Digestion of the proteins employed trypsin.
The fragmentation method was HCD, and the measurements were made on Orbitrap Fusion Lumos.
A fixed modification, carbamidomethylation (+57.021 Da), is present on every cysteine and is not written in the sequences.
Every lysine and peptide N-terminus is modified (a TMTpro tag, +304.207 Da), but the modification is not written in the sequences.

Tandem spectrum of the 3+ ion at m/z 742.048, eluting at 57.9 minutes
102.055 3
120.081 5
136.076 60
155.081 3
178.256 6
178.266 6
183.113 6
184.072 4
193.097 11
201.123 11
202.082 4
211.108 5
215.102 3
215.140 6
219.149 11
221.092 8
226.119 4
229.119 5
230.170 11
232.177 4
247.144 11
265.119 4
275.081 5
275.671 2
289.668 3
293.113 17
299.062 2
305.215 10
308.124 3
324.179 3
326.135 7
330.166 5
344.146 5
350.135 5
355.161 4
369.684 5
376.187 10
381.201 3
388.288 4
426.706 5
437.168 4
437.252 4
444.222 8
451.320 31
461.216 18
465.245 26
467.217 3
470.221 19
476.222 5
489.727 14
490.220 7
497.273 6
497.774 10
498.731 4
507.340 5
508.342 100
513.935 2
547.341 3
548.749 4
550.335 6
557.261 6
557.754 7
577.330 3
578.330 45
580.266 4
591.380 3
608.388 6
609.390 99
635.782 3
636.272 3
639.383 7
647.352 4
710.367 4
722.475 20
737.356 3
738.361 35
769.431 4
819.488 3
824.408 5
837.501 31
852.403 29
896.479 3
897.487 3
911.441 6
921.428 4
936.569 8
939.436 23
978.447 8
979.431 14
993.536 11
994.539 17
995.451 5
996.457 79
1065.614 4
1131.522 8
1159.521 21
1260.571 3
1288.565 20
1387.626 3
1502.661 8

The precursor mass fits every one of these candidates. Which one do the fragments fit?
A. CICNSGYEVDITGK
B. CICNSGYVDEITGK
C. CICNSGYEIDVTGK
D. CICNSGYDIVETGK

Option: A; peptide: CICNSGYEVDITGK. Matched b and y ions stand at 17 for A, 13 for B, 13 for C and 13 for D.

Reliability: very high
Interpreted peaks: 508.342 -> y2, 609.390 -> y3, 996.457 -> b6, 136.076 -> immonium Y, 578.330 -> b2, 738.361 -> b3, 451.320 -> y1, 837.501 -> y5, 852.403 -> b4, 465.245 -> b1, 939.436 -> b5, 1159.521 -> b7, 1288.565 -> b8, 722.475 -> y4, 293.113 -> internal YE, 979.431 -> b6-NH3, 193.097 -> internal GY-CO, 201.123 -> internal EV-CO, 305.215 -> tag ion, 1131.522 -> a7, 978.447 -> b6-H2O, 221.092 -> internal GY, 1502.661 -> b10, 936.569 -> y6, 326.135 -> internal EVD-H2O, 911.441 -> a5, 550.335 -> a2, 215.140 -> internal IT, 211.108 -> internal EV-H2O, 330.166 -> internal DIT, 344.146 -> internal EVD, 350.135 -> internal GYE, 275.081 -> internal CN, 824.408 -> a4, 229.119 -> internal EV, 921.428 -> b5-H2O, 184.072 -> internal NS-H2O, 265.119 -> internal YE-CO, 202.082 -> internal NS, 710.367 -> a3, 437.168 -> internal SGYE, 437.252 -> a1, 1065.614 -> y7, 102.055 -> immonium E, 591.380 -> y3-H2O, 308.124 -> internal SGY, 1260.571 -> a8, 819.488 -> y5-H2O, 1387.626 -> b9, 215.102 -> internal VD